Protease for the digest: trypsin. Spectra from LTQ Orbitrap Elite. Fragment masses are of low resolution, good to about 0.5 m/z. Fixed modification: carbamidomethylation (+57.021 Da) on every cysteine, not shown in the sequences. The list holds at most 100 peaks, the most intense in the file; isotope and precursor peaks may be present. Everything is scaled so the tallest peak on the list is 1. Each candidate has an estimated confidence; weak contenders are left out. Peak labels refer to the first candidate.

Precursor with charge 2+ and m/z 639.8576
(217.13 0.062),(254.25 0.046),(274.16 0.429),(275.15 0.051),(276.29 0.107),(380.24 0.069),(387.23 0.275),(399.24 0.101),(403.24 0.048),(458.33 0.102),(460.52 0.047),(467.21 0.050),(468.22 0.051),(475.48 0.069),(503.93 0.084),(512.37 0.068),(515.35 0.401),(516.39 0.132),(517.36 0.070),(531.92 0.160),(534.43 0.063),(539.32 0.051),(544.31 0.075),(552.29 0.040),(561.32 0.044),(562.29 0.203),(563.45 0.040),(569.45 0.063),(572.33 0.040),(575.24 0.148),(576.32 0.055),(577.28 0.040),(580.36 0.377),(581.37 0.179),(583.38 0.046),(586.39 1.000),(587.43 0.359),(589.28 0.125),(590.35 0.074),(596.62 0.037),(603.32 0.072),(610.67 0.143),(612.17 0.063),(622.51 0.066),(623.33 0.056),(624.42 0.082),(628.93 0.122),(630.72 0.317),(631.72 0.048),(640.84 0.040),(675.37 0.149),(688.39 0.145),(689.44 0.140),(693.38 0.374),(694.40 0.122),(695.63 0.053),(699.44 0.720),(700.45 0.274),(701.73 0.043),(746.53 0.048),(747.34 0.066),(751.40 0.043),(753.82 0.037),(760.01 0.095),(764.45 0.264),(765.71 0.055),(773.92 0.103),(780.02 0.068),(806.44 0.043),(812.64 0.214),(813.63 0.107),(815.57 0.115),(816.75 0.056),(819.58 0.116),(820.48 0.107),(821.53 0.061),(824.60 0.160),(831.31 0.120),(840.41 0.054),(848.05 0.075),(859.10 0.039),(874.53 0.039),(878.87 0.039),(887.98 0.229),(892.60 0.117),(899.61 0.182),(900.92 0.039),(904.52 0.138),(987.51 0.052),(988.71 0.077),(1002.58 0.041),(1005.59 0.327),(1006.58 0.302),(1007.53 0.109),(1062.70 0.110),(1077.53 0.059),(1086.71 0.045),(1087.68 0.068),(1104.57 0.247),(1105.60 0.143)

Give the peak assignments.
b2: 217.13
y2: 274.16
b3: 380.24
y3: 387.23
b4: 467.21
y4: 515.35
y4 iso1: 516.39
y9++: 531.92
a5: 552.29
b5-H2O: 562.29
b5-H2O iso1: 563.45
y5-NH3: 569.45
b5: 580.36
b5 iso1: 581.37
y5: 586.39
y5 iso1: 587.43
y10++: 589.28
parent-H2O++: 630.72
b6-H2O: 675.37
b6: 693.38
b6 iso1: 694.40
y6: 699.44
y6 iso1: 700.45
b7: 764.45
y7: 812.64
y7 iso1: 813.63
b8-H2O: 874.53
b8: 892.60
y8: 899.61
b9-H2O: 987.51
b9: 1005.59
y9: 1062.70
b10-H2O: 1086.71
b10-NH3: 1087.68
b10: 1104.57
b10 iso1: 1105.60

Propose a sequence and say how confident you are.
TDYSLIAQLVR
P(correct): 0.99

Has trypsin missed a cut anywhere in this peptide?
Missed sites: 0.